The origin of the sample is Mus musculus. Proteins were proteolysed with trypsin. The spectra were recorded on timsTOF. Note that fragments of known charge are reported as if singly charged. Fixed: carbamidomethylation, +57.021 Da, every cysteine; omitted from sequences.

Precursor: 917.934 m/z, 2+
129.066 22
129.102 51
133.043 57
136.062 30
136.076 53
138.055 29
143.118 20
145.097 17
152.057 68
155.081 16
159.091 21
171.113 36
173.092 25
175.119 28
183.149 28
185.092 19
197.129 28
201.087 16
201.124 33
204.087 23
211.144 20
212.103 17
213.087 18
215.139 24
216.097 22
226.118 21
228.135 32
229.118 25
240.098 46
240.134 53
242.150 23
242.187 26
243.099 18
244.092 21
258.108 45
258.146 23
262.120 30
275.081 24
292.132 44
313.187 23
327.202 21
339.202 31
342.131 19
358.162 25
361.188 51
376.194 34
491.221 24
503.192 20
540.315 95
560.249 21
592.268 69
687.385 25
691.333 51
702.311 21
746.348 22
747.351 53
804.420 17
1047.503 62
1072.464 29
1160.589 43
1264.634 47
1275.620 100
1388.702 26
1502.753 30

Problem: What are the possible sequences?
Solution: TACNLDLENLVTDSNR (very strong)

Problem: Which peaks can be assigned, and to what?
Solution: 1275.620 is y11 | 592.268 is y5 | 1047.503 is y9 | 133.043 is C(cam) immonium | 691.333 is y6 | 1160.589 is y10 | 376.194 is y3 | 1502.753 is y13 | 175.119 is y1 | 1388.702 is y12 | 358.162 is internal DLE | 173.092 is b2 | 491.221 is y4 | 560.249 is b5 | 327.202 is internal NLV | 503.192 is internal CNLD | 804.420 is y7 | 145.097 is a2 | 155.081 is b2-18

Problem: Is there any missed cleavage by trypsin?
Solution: No missed sites.

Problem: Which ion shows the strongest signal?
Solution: That's y11 at m/z 1275.620, in other words the last 11 residues (DLENLVTDSNR), charge 1+.

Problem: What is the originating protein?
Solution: Coatomer subunit gamma-1 (Copg1, Q9QZE5), residues 323 to 338.

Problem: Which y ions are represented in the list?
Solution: y1, y3, y4, y5, y6, y7, y9, y10, y11, y12 and y13.